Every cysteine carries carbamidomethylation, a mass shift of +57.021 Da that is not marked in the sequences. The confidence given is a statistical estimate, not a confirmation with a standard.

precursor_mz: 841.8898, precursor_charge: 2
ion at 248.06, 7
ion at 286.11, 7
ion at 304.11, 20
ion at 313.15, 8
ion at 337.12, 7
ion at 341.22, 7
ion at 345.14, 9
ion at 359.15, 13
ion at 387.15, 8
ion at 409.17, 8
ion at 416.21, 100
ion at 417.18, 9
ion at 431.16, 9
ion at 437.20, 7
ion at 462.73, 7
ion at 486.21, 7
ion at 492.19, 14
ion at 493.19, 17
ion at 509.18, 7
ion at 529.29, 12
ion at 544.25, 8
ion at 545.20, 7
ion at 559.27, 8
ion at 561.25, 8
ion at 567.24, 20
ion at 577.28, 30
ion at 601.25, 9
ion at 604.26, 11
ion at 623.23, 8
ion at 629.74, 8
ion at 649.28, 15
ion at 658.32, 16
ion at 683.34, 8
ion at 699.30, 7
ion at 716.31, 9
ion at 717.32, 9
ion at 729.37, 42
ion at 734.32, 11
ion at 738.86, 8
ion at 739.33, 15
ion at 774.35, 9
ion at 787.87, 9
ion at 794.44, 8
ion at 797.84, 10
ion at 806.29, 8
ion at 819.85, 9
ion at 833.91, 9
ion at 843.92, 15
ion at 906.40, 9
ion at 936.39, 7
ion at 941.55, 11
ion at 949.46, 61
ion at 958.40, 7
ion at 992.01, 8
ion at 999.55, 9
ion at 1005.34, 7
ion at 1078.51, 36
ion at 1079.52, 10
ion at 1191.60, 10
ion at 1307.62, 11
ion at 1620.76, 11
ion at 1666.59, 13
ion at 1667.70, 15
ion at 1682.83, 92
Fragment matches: 416.21 = y(4), 529.29 = y(5), 729.37 = y(7), 949.46 = y(9), 1078.51 = y(10), 492.19 = b(5), 734.32 = b(7), 739.33 = y(14)-NH3++, 359.15 = b(4)-H2O, 716.31 = b(7)-H2O, 936.39 = b(9)-H2O, 304.11 = int(TSD)
Matches:
#1 TSTSDIEGYAELPDGK: 0.90
Elemental formula: C71H111N17O30; Monoisotopic mass: 1681.7683 Da; Bond coverage: 6 of 15; Protein: Cilia- and flagella-associated protein 44 (Cfap44, E9Q5M6); Protein positions: 308-323

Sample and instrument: The specimen is from Mus musculus. Conditions of this sample: material: sperm from caudal epididymis; time: 8 weeks old; multiplexed genotypes: Tmem232 knockout and wild type. The digest was prepared with trypsin. The mass spectrometer used for acquisition was timsTOF Pro. Note that fragments of known charge are reported as if singly charged.